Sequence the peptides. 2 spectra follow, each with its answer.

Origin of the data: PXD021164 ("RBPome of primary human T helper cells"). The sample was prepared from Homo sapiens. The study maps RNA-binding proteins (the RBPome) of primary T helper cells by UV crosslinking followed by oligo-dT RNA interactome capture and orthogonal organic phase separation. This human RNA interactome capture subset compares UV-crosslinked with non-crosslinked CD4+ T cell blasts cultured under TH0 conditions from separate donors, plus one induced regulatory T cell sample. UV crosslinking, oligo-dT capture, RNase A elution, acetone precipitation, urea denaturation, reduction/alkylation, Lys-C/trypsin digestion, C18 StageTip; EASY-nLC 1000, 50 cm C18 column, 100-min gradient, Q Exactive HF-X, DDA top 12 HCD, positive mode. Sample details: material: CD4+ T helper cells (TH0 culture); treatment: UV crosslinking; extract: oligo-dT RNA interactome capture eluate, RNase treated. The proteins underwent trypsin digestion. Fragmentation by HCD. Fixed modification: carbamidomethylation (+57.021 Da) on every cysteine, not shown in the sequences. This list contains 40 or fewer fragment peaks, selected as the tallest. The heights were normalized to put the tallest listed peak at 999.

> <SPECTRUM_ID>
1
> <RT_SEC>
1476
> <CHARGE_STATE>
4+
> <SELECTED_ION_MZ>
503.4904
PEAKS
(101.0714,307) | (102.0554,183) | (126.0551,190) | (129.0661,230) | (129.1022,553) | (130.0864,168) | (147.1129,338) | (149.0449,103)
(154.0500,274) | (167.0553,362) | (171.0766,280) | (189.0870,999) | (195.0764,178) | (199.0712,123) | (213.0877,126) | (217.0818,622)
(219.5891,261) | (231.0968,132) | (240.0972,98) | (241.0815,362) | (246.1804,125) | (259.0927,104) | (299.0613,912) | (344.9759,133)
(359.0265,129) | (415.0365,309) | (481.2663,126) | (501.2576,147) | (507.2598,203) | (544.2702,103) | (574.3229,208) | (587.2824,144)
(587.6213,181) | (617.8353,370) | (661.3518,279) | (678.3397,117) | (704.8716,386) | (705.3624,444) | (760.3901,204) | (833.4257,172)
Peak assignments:
147.1129 → y1+ +K
246.1804 → y2+ +V
833.4257 → y7+
481.2663 → y8++ +K
574.3229 → y10++ +SV
617.8353 → y11++ +S
661.3518 → y12++ +S
704.8716 → y13++ +S
217.0818 → b2+ +SE
129.1022 → y1-H2O+
130.0864 → y1-NH3+
760.3901 → y14-NH3++
199.0712 → b2-H2O+
189.0870 → a2+
101.0714 → Q immonium
102.0554 → E immonium
Sequence: SEEEQSSSSVKKDETNVK (0.99)
Theoretical neutral mass: 2009.9389 Da
Precursor error: -3.2 ppm
Cleavages seen: 9 of 17
Taxon: Homo sapiens

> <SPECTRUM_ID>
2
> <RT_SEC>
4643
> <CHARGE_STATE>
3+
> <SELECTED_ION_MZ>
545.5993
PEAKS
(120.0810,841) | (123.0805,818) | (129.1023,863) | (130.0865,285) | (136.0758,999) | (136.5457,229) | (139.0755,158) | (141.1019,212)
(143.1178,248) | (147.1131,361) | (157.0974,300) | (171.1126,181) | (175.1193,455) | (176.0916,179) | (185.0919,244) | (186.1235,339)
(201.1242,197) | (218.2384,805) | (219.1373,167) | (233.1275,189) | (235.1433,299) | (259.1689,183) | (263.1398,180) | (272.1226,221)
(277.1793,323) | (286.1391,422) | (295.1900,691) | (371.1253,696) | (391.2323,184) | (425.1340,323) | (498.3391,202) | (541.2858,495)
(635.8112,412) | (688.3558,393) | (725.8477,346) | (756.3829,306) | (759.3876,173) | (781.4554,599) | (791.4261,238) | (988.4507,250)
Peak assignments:
175.1193 → y1+ +R
541.2858 → y5+
688.3558 → y6+ +F
759.3876 → y7+ +A
988.4507 → y9+ +ND
171.1126 → b2+ +LG
286.1391 → b3+ +D
143.1178 → a2+
272.1226 → int GDV
120.0810 → F immonium
136.0758 → Y immonium
Sequence: LGDVYVNDAFGTAHR (0.90)
Theoretical neutral mass: 1633.7849 Da
Precursor error: -5.4 ppm
Cleavages seen: 7 of 14